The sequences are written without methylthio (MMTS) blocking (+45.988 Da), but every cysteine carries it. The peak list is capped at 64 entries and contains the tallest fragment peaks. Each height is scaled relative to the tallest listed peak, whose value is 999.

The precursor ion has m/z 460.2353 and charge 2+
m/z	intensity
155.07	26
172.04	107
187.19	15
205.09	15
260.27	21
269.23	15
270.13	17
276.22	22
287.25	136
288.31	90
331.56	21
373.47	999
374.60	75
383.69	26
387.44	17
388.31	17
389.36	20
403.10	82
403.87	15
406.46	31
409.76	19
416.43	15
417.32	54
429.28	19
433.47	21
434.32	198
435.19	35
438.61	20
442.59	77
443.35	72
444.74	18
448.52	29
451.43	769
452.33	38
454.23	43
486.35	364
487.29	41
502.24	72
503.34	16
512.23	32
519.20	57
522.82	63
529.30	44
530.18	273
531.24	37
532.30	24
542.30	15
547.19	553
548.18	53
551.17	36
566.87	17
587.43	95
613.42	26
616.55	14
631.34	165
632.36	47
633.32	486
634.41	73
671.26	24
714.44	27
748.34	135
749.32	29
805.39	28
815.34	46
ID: NGDFIPTR - near certain
Chemical formula: C40H62N12O13; Calculated monoisotopic mass: 918.4559 Da; Explained intensity: 75%; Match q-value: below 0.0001; Organism: Bemisia tabaci; Observed mass: 918.456 Da; Order not shown by the fragments: T7-R8
Peak labels:
155.07 → b2-NH3+
172.04 → b2+
276.22 → y2+
287.25 → b3+
373.47 → y3+
374.60 → y3+ 13C
403.10 → y7++
434.32 → b4+
435.19 → b4+ 13C
451.43 → precursor-H2O++
486.35 → y4+
487.29 → y4+ 13C
529.30 → b5-H2O+
530.18 → b5-NH3+
531.24 → b5-NH3+ 13C
547.19 → b5+
548.18 → b5+ 13C
633.32 → y5+
634.41 → y5+ 13C
748.34 → y6+
749.32 → y6+ 13C
805.39 → y7+

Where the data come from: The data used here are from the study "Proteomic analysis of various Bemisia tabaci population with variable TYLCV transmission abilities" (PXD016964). Taxon: Bemisia tabaci. Recorded for this sample: material: whole adult insects; medium: cotton seedlings. The protease here was trypsin. Instrument of acquisition: LTQ Orbitrap Velos. Low-resolution MS/MS; allow 0.5 m/z on fragment masses.